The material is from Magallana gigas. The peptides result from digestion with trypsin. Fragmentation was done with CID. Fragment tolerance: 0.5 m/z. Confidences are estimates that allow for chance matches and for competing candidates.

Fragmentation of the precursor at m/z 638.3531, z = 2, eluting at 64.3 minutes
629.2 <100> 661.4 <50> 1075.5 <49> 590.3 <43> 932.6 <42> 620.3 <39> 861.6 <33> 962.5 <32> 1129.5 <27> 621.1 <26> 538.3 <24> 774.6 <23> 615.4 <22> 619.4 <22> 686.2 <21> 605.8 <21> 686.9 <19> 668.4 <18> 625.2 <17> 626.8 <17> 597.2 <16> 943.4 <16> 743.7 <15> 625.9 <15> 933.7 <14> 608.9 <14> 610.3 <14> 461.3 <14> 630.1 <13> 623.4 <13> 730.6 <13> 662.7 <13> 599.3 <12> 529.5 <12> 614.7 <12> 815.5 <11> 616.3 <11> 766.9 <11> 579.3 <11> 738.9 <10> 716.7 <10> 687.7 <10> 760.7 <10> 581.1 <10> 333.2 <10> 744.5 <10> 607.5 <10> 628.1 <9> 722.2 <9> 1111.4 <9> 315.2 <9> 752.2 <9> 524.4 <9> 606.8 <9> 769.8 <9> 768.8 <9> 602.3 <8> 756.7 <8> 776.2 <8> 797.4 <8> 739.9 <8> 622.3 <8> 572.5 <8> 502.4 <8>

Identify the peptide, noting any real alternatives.
TVLTSLAEQWK
Posterior probability: 0.99

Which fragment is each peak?
mz,ion
315.2,y2-H2O
333.2,y2
461.3,y3
502.4,b5
538.3,y9++
590.3,y4
615.4,b6
616.3,b6 iso1
629.2,prec-H2O++
661.4,y5
668.4,b7-H2O
774.6,y6
797.4,b8-H2O
815.5,b8
861.6,y7
943.4,b9
962.5,y8
1075.5,y9
1129.5,b10

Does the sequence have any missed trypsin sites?
There are none.